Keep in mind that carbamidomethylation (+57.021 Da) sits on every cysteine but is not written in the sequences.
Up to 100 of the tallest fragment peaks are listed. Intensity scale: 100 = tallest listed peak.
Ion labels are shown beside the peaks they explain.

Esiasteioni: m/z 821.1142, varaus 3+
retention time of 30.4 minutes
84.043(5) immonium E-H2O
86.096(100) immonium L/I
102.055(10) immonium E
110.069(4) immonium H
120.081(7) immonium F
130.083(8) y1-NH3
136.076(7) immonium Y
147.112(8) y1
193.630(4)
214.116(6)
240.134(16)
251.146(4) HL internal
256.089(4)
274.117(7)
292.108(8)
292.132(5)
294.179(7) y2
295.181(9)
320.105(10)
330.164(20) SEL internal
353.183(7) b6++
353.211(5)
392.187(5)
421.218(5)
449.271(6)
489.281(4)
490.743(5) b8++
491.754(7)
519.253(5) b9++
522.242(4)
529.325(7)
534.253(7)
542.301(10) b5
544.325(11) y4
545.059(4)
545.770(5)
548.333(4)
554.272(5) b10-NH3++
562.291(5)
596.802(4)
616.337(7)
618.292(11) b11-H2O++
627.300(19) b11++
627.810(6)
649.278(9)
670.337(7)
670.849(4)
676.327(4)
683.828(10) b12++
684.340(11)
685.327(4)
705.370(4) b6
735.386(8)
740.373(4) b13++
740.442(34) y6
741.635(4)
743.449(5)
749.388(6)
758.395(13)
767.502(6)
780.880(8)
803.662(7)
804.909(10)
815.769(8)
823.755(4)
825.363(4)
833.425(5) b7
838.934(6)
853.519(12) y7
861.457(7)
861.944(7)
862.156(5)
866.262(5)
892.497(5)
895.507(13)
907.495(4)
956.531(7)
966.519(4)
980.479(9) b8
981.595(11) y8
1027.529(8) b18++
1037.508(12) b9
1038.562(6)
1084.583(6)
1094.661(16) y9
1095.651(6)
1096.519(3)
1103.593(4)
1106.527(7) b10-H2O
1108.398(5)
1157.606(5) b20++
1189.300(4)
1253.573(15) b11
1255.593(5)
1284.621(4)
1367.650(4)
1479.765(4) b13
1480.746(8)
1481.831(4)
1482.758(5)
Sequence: RGSLQYQFGSELLQLPVHLFK at M+1
How sure: fair, 70%
Not ruled out: RGSLQYQFGSELLQ(+0.98)LPVHLFK (speculative, 15%)
Measured neutral mass: 2460.321 Da (M+1 peak)

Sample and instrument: The protein sample was treated with trypsin for digestion. How were the ions fragmented? By CID.